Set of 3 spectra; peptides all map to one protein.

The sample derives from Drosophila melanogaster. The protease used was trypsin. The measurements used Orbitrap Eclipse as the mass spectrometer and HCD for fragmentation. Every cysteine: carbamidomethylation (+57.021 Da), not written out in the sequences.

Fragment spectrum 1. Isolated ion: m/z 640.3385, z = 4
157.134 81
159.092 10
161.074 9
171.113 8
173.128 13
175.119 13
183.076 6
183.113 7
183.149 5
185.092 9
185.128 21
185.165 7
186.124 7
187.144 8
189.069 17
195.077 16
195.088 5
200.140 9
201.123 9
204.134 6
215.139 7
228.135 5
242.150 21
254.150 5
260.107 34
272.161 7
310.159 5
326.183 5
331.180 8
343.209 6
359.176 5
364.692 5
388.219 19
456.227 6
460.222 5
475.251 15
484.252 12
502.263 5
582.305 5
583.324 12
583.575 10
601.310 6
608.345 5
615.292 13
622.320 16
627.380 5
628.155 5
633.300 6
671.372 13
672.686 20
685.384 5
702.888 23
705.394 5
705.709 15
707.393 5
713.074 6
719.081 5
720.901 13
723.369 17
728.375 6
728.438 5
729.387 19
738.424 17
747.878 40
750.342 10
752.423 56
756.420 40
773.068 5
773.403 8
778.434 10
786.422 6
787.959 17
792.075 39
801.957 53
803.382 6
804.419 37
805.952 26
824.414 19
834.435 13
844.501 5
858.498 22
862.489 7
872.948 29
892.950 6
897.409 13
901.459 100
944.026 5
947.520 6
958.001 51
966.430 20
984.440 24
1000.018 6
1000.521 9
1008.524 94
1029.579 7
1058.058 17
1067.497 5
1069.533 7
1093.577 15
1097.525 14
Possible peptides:
1. AIGMAVTLGHLGTIRYTGASMNPAR, confident
Peak annotations: 157.134: a2, 161.074: internal GM-CO, 171.113: internal IG, 173.128: internal VT-CO, 175.119: y1, 183.113: internal VT-H2O, 185.128: b2, 187.144: internal TL-CO, 189.069: internal GM, 195.088: internal GH, 201.123: internal VT, 215.139: internal TL, 242.150: b3, 254.150: internal AVT-H2O, 260.107: internal GMA, 272.161: internal AVT, 326.183: y3-NH3, 343.209: y3, 359.176: internal GMAV, 582.305: y16(3+), 601.310: y17(3+), 672.686: y19(3+), 705.709: y20(3+), 729.387: y21(3+), 747.878: y14(2+), 773.068: y22(3+), 773.403: y22(3+) isotope, 792.075: y23(3+), 803.382: y8, 804.419: y15(2+), 872.948: y16(2+), 892.950: y17-NH3(2+), 901.459: y17(2+), 958.001: y18(2+), 1000.018: y19-NH3(2+), 1000.521: y19-NH3(2+) isotope, 1008.524: y19(2+), 1058.058: y20(2+), 1067.497: y10, 1093.577: y21(2+)

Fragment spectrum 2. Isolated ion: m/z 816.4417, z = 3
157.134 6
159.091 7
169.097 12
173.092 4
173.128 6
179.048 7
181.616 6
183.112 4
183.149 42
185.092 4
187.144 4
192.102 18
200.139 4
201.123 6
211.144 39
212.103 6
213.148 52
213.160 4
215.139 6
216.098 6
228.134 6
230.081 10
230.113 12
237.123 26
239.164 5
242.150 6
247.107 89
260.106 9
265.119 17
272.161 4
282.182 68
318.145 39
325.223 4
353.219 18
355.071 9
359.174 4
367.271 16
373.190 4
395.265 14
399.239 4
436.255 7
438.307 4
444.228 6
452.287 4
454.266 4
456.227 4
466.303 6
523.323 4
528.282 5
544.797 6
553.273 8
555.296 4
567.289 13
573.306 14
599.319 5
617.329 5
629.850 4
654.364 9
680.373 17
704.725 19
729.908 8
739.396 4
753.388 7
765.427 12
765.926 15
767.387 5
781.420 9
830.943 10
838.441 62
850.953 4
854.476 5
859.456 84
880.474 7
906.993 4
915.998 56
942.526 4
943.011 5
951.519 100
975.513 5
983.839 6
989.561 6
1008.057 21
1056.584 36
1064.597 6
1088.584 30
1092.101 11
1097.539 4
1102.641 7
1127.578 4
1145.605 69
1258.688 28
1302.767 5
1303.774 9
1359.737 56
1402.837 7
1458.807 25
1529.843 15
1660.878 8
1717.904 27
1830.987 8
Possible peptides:
1. YTAPLAIGMAVTLGHLGTIRYTGA, confident
Peak annotations: 169.097: internal AP, 173.092: internal TA, 173.128: internal VT-CO, 183.112: internal VT-H2O, 183.149: internal PL-CO, 187.144: internal TL-CO, 201.123: internal VT, 211.144: internal PL, 215.139: internal TL, 230.113: y3-H2O, 237.123: a2, 242.150: internal AIG, 247.107: b2-H2O, 260.106: internal GMA, 265.119: b2, 272.161: internal AVT, 282.182: internal APL, 318.145: b3-H2O, 353.219: internal APLA, 359.174: internal GMAV, 373.190: internal AIGM, 395.265: internal PLAI, 452.287: internal PLAIG, 528.282: b5-H2O, 544.797: y10(2+), 567.289: y5, 573.306: y11(2+), 599.319: b6-H2O, 617.329: b6, 629.850: y12(2+), 680.373: y6, 704.725: y21(3+), 729.908: y14(2+), 765.427: y15(2+), 765.926: y15(2+) isotope, 781.420: y7, 830.943: y16(2+), 838.441: y8, 859.456: y17(2+), 906.993: y18-H2O(2+), 915.998: y18(2+), 943.011: y19-NH3(2+), 951.519: y9, 1008.057: y20(2+), 1056.584: y21(2+), 1088.584: b11, 1092.101: y22(2+), 1145.605: y11, 1258.688: y12, 1359.737: b14, 1458.807: y14, 1529.843: y15, 1660.878: y16, 1717.904: y17, 1830.987: y18

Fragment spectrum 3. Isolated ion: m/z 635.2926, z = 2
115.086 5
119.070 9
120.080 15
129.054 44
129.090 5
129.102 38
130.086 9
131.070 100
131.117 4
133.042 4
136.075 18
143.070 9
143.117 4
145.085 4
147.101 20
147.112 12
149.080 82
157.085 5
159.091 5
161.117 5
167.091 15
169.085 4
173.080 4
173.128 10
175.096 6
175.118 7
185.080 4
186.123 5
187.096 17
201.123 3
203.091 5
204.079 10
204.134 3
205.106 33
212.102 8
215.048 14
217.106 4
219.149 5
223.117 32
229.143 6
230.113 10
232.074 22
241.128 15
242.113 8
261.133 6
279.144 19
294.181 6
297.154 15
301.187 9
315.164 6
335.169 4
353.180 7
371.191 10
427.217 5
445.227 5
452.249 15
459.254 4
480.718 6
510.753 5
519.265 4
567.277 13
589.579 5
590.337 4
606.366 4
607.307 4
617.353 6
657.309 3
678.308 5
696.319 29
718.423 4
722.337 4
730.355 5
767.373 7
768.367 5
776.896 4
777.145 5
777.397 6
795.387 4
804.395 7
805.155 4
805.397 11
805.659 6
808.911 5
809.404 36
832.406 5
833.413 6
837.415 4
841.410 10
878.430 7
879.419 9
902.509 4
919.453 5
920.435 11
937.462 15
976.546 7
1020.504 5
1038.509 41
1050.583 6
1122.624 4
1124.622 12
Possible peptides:
1. ACTQIEDGTFK, confident
Peak annotations: 120.080: imm F, 129.102: y1-H2O, 130.086: y1-NH3, 133.042: imm C(cam), 147.112: y1, 204.079: a2, 232.074: b2, 294.181: y2, 353.180: internal QIE-H2O, 371.191: internal QIE, 452.249: y4, 510.753: y9-H2O(2+), 567.277: y5, 678.308: y6-H2O, 696.319: y6, 809.404: y7, 919.453: y8-H2O, 920.435: y8-NH3, 937.462: y8, 1020.504: y9-H2O, 1038.509: y9

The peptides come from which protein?
MIP17260p (Prip, D3DMU9).

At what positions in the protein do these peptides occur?
ACTQIEDGTFK (41-51), YTAPLAIGMAVTLGHLGTIRYTGA (165-188), AIGMAVTLGHLGTIRYTGASMNPAR (170-194).

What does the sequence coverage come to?
Covered residues: 41/270 (15%).